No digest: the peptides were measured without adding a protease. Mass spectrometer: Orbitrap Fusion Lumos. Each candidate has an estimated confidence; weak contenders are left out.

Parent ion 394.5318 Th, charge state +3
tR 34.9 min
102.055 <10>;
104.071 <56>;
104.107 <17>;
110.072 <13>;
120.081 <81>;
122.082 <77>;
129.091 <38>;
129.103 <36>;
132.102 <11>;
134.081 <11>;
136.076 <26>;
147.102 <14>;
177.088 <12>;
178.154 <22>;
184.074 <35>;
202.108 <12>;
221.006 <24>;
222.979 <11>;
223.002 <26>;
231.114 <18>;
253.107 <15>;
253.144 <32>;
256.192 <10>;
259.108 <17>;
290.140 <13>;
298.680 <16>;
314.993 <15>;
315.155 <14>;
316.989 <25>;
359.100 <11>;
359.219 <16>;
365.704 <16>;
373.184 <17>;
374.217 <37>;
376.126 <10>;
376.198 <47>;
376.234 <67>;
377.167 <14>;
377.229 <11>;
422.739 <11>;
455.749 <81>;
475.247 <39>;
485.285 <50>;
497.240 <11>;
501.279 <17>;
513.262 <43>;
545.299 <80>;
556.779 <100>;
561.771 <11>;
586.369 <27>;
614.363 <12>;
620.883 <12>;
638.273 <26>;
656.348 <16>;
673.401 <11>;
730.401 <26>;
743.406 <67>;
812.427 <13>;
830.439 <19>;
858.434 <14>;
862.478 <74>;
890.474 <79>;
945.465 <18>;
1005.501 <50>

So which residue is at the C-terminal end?
Alanine (A).

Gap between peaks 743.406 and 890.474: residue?
Between the peaks lies a gap of 147.068, matching phenylalanine (F), for which the residue mass is 147.068.

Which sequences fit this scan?
SERKIEFDSA
Confidence in the match: 95%

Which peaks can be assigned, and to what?
y2 at 177.088 | b3 at 373.184 | b4 at 501.279 | b5 at 614.363 | b6 at 743.406 | b7 at 890.474 | b8 at 1005.501 | b5-18^2+ at 298.680 | a5 at 586.369 | a7 at 862.478 | E immonium at 102.055 | F immonium at 120.081

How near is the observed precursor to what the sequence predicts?
The calculated m/z equals 394.5314; accordingly, the error equals +1.0 ppm.

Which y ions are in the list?
y2.